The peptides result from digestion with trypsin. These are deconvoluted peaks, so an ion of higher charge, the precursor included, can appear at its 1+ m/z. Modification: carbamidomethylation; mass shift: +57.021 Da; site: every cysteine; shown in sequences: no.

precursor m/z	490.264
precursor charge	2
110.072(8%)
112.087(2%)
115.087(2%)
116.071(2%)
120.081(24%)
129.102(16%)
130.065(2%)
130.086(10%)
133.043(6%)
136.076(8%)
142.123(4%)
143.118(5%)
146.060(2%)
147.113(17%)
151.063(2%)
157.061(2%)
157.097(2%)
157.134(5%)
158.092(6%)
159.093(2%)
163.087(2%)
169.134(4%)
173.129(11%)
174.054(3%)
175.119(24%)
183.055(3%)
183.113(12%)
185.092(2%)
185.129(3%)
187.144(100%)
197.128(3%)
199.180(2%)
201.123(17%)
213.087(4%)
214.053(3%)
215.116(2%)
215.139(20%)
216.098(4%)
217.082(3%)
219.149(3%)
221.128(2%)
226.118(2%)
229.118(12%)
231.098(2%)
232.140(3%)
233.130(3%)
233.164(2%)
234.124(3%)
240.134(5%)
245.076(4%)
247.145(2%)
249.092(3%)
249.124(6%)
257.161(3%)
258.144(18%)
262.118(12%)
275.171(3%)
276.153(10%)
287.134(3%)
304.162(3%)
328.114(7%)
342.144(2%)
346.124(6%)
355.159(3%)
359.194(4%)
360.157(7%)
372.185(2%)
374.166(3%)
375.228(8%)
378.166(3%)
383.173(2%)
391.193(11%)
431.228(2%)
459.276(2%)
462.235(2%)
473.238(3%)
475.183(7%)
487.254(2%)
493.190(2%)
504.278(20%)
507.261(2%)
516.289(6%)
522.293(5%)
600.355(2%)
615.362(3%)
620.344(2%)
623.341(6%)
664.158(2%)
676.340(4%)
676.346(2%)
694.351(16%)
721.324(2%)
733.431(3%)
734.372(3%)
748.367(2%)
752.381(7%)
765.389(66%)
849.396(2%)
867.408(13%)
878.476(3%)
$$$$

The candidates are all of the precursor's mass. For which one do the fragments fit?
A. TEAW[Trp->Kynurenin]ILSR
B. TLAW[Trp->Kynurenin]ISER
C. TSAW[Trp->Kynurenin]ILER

Best fit: B
Matched b and y ions stand at 4 for A, 8 for B and 3 for C.

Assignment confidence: probable, 90%
Identified fragments: 187.144: a2, 765.389: y6, 175.119: y1, 215.139: b2, 504.278: y4, 201.123: int. IS, 694.351: y5, 183.113: int. IS-H2O, 262.118: int. AW[Trp->Kynurenin], 173.129: int. IS-CO, 391.193: y3, 158.092: y1-NH3, 157.134: int. LA-CO, 676.340: y5-H2O, 304.162: y2, 374.166: y3-NH3, 234.124: int. AW[Trp->Kynurenin]-CO, 287.134: y2-NH3, 217.082: int. SE, 197.128: b2-H2O, 878.476: y7, 185.129: int. LA, 487.254: y4-NH3, 112.087: Imm-R-NH3, 431.228: y7-NH3++, 159.093: Imm-W, 748.367: y6-NH3, 462.235: int. AW[Trp->Kynurenin]IS